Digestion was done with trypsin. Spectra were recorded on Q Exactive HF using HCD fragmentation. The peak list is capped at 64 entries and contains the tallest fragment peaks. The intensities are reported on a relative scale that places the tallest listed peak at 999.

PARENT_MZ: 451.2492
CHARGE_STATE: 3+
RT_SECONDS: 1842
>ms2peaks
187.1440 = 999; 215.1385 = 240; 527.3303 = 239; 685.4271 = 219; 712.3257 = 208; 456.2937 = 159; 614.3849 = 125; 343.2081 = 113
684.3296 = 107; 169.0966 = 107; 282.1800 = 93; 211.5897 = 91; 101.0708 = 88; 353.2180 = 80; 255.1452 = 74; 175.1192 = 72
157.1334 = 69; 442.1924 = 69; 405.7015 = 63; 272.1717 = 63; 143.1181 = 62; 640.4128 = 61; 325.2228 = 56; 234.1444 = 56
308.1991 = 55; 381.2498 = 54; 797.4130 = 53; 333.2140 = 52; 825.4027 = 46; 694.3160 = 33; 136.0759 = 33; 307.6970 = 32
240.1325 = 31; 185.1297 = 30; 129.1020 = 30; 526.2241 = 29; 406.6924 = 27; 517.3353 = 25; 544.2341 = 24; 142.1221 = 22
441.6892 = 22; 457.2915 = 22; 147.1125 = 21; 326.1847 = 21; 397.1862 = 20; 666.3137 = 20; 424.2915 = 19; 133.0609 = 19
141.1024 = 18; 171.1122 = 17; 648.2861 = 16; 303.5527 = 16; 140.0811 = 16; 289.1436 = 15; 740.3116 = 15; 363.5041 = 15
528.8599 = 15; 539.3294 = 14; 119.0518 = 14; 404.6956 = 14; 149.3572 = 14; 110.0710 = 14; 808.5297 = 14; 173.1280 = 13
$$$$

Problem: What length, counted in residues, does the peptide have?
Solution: The peptide has 12 residues.

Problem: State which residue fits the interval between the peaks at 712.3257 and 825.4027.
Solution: Peak-to-peak difference 113.0770; matches leucine or isoleucine (L/I), residue mass 113.0841.

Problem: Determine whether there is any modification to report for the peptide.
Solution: None.

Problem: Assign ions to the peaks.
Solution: 527.33 -> y5, 712.33 -> b6, 456.29 -> y4, 343.21 -> y3, 684.33 -> a6, 282.18 -> int. PAI, 353.22 -> int. PAIA, 255.15 -> y2-NH3, 175.12 -> y1, 272.17 -> y2, 640.41 -> y6, 797.41 -> a7, 825.40 -> b7, 694.32 -> b6-H2O, 526.22 -> b4-H2O, 544.23 -> b4, 326.18 -> y3-NH3, 397.19 -> b3-H2O, 404.70 -> b7-NH3 2+

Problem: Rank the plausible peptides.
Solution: {"EEREPAIALAPR": "confident"}
Likely interfering peptide: TIAPALVSK/2 at m/z 450.28, with 147.11 -> y1, 215.14 -> b2, 234.14 -> y2, 333.21 -> y3, 517.34 -> y5, 614.38 -> y6, 685.43 -> y7